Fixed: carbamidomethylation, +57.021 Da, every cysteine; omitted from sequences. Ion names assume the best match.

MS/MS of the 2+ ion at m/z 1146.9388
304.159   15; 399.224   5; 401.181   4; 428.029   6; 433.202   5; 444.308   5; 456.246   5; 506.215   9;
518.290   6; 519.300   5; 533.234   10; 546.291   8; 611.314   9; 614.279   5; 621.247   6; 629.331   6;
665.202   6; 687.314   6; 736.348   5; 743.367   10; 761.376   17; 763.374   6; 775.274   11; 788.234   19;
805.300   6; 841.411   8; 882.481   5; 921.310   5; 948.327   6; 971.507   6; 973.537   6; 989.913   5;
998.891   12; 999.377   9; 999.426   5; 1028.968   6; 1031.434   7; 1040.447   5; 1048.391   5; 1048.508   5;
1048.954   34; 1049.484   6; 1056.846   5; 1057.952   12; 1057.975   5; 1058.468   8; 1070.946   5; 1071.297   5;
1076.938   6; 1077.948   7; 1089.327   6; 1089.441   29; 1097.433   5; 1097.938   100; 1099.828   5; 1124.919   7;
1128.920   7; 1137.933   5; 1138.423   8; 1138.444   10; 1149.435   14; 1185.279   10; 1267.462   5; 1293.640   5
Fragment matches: 304.159 = y2, 506.215 = y4, 621.247 = y5, 788.234 = y6, 1185.279 = y9, 399.224 = b4, 546.291 = b5, 761.376 = b7, 971.507 = b9, 401.181 = y3-H2O, 805.300 = y7-H3PO4, 998.891 = y17-H3PO4²⁺, 629.331 = b6-H2O, 743.367 = b7-H2O, 841.411 = b8-NH3, 518.290 = a5, 1097.938 = parent-H3PO4²⁺, 1137.933 = parent-H2O²⁺, 1138.423 = parent-NH3²⁺, 1138.444 = parent-H2O²⁺ 13C
Proposed sequence: TPLSFTNPLHS[Phospho]DDS[Phospho]DSDER [0.98]
Elemental formula: C88H135N25O43P2
Matched intensity: 45%
Source protein: Tyrosine-protein phosphatase non-receptor type 12 (PTPN12, Q05209)
Taxon: Homo sapiens

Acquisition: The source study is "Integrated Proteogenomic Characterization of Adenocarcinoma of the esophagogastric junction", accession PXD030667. Species sampled: Homo sapiens. Digestion enzyme: trypsin. These spectra were measured on autoflex.